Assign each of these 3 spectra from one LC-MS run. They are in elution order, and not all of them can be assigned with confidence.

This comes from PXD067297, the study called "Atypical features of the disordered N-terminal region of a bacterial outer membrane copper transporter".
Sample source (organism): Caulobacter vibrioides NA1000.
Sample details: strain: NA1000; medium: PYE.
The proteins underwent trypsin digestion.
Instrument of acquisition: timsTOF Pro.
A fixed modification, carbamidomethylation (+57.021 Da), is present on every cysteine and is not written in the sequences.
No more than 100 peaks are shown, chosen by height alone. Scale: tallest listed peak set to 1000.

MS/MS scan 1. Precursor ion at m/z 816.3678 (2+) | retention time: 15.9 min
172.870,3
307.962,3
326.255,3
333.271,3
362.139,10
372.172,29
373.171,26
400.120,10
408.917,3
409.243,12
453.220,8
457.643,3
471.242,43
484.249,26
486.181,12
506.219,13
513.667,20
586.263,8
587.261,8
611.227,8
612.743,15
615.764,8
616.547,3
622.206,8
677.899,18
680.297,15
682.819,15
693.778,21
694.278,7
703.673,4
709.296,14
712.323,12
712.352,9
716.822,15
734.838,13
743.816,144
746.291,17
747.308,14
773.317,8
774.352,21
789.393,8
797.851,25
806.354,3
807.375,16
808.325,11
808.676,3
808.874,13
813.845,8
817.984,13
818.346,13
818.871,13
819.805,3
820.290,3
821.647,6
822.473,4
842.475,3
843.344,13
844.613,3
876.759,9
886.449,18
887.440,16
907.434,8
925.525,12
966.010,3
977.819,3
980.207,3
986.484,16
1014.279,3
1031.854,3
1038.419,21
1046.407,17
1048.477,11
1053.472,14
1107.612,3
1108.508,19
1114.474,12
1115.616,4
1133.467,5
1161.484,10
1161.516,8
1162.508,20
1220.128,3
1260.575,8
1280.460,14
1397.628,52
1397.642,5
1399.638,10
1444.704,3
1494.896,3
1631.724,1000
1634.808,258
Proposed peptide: no confident match

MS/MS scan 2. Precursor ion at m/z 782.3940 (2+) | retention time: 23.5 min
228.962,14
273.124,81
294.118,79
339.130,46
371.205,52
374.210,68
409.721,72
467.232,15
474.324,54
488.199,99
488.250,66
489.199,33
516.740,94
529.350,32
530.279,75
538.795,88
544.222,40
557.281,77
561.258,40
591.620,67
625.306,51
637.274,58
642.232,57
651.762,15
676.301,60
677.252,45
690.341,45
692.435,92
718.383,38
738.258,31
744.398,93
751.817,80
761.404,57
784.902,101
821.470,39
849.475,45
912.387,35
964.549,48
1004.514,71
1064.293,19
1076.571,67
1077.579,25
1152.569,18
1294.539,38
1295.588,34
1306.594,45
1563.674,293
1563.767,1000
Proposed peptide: unknown

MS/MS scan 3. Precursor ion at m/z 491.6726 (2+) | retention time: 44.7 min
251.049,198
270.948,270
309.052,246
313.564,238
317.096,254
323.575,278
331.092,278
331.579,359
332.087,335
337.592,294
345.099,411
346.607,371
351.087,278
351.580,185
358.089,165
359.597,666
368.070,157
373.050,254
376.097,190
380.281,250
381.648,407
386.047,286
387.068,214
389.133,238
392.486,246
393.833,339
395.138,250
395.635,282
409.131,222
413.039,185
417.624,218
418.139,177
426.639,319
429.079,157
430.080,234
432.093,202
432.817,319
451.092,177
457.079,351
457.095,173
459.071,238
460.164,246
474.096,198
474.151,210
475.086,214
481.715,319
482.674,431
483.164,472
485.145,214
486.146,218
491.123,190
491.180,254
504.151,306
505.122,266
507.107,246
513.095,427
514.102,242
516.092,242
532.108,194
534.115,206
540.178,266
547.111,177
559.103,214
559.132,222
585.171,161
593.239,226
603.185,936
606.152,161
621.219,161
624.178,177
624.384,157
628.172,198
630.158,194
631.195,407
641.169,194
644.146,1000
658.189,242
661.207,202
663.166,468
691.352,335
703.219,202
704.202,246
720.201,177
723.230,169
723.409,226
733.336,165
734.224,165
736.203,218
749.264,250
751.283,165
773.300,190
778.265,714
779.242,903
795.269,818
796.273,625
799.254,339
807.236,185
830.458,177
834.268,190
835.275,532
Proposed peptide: none found